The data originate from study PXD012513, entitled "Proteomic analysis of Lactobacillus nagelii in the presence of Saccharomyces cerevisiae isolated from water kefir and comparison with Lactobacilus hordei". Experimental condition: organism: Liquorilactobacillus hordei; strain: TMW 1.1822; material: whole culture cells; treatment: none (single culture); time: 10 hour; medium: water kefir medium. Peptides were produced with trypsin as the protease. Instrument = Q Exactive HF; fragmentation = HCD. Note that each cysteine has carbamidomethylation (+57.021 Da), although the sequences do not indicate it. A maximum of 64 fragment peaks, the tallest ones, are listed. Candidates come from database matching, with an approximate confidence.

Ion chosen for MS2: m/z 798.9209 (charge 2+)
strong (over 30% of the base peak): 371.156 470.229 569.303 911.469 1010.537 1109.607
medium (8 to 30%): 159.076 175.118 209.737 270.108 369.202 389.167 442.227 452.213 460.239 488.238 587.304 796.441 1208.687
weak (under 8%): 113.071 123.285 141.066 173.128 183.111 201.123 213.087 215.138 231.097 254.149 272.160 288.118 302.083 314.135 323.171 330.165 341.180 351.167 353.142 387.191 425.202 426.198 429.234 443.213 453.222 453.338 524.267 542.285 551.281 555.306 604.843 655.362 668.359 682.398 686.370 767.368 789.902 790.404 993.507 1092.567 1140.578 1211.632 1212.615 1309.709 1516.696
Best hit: GTETVVVDNLVTGHR [almost certain, 99%]
Mods: none
Molecular formula: C67H113N21O24
Precursor error: +0.3 ppm
Intensity explained: 81%
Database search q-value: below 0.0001
Protein: UDP-glucose 4-epimerase (BSQ49_09970, A0A3Q8CA45)
Location: 24-38
Taxon: Liquorilactobacillus hordei
Ion assignments: y1 175.12, y3 369.20, y6 682.40, y7 796.44, y8 911.47, y9 1010.54, y10 1109.61, y10++ 555.31, y11 1208.69, y11++ 604.84, y12 1309.71, y12++ 655.36, b2 159.08, b3 288.12, b4 389.17, b5 488.24, b6 587.30, b7 686.37, y4-NH3 453.22, y9-NH3 993.51, y10-NH3 1092.57, b2-H2O 141.07, b3-H2O 270.11, b4-H2O 371.16, b5-H2O 470.23, b7-H2O 668.36, b12-NH3 1211.63, a5 460.24, precursor-H2O++ 789.90, precursor-NH3++ 790.40, int(TV-CO) 173.13, int(TV-H2O) 183.11, int(TV) 201.12, int(TE-H2O) 213.09, int(TE) 231.10, int(ETV) 330.17, int(ETVV) 429.23, int(VDNL) 442.23